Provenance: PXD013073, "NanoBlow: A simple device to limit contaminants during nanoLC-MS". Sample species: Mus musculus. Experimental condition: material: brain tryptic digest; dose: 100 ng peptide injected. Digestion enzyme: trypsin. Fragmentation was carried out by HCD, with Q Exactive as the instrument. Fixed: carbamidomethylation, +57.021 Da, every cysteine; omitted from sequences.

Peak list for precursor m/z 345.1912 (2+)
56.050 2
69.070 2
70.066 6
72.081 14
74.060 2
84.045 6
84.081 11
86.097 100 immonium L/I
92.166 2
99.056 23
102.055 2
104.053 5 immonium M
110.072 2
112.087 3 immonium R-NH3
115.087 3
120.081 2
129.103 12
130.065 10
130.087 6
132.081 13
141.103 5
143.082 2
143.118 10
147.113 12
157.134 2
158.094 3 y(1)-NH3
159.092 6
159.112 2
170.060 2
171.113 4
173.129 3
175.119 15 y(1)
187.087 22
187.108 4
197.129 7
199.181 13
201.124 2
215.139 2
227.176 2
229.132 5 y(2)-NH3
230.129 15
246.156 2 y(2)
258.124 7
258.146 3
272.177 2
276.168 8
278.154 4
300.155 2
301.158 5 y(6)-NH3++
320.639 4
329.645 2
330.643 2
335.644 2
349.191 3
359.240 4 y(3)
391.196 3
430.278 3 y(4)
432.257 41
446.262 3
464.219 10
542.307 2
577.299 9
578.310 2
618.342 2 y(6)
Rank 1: AGMALAR [near certain, 99%]
Chemical formula: C28H52N10O8S; Precursor mass error: -1.7 ppm; Explained intensity: 30%; Bond coverage: 5 of 6; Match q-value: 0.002; Precursor neutral mass: 688.368 Da; Order not fixed by the main ion series: G2-M3